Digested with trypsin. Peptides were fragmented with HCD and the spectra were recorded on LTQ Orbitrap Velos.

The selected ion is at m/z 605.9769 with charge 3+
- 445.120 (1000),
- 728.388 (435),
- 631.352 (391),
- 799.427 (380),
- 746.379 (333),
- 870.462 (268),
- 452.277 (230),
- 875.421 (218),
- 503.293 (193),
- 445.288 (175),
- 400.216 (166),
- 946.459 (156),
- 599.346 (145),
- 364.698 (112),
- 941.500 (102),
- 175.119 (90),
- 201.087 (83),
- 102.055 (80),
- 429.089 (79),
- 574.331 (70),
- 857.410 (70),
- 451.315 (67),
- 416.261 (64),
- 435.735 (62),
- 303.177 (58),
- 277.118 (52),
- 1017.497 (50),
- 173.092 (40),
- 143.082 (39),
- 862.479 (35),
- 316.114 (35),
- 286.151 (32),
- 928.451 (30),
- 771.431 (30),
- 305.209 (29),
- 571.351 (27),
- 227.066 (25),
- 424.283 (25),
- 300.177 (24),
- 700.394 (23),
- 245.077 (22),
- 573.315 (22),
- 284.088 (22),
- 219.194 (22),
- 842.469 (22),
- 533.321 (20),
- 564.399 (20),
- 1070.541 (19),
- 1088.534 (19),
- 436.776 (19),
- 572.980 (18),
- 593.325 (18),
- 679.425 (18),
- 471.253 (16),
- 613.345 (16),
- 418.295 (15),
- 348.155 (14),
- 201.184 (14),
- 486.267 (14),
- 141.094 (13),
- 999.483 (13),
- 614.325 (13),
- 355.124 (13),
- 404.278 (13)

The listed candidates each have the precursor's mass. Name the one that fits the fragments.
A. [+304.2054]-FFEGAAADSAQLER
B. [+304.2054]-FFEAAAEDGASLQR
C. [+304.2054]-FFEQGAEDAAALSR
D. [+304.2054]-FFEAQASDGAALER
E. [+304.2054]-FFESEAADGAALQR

Result: B, [+304.2054]-FFEAAAEDGASLQR. Totals of matched b and y ions: 5 for A, 18 for B, 5 for C, 7 for D and 7 for E.

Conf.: very high, 99%
Labelled peaks:
175.119	y1
303.177	y2
416.261	y3
503.293	y4
574.331	y5
631.352	y6
746.379	y7
875.421	y8
946.459	y9
1017.497	y10
1088.534	y11
452.277	b1
599.346	b2
728.388	b3
799.427	b4
870.462	b5
941.500	b6
1070.541	b7
286.151	y2-NH3
486.267	y4-NH3
613.345	y6-H2O
614.325	y6-NH3
857.410	y8-H2O
928.451	y9-H2O
999.483	y10-H2O
424.283	a1
571.351	a2
700.394	a3
771.431	a4
842.469	a5
143.082	int AA
173.092	int EA-CO
201.087	int EA
227.066	int ED-H2O
245.077	int ED
277.118	int FE
316.114	int AED
348.155	int FEA
400.216	int ASLQ
102.055	imm E
305.209	intact tag